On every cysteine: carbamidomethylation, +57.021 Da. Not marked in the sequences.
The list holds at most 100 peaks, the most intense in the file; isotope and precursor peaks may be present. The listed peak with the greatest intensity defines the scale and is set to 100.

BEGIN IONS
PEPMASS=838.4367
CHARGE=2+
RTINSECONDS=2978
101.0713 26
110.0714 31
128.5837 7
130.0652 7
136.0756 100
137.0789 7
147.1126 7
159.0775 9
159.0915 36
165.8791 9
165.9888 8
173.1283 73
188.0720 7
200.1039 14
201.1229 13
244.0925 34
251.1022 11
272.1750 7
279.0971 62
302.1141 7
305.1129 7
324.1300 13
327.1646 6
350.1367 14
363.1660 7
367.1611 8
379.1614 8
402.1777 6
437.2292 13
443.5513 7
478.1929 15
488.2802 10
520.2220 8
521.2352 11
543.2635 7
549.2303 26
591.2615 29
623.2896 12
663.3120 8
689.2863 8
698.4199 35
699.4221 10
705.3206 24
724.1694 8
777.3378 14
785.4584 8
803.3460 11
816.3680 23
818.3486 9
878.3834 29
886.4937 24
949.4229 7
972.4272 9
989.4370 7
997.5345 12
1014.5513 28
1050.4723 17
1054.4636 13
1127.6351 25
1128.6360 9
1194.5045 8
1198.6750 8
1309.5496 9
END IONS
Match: DAGYAAIQTSPINQVK (0.99)
Modified residues: none; Mass error: +0.7 ppm; Share of listed intensity explained: 40%; Backbone bonds with an ion: 9 of 15; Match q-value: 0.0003; Measured neutral mass: 1674.859 Da
Matched peaks: 101.0713 Q immonium; 136.0756 Y immonium; 137.0789 Y immonium+i; 147.1126 y1; 159.0775 a2; 244.0925 b3; 363.1660 internal AGYA; 478.1929 b5; 488.2802 y4; 521.2352 a6; 549.2303 b6; 698.4199 y6; 699.4221 y6+i; 785.4584 y7; 886.4937 y8; 997.5345 y9-NH3; 1014.5513 y9; 1127.6351 y10; 1128.6360 y10+i; 1198.6750 y11

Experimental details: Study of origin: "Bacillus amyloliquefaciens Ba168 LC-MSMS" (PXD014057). Species sampled: Bacillus amyloliquefaciens. Experimental condition: strain: Ba168 (CGMCC 6462); material: culture supernatant proteins; medium: inorganic nitrogen medium (glucose, ammonium sulfate); time: 72 h; extract: ammonium sulfate precipitate, tryptic digest. Digestion enzyme: trypsin. Which instrument? Q Exactive.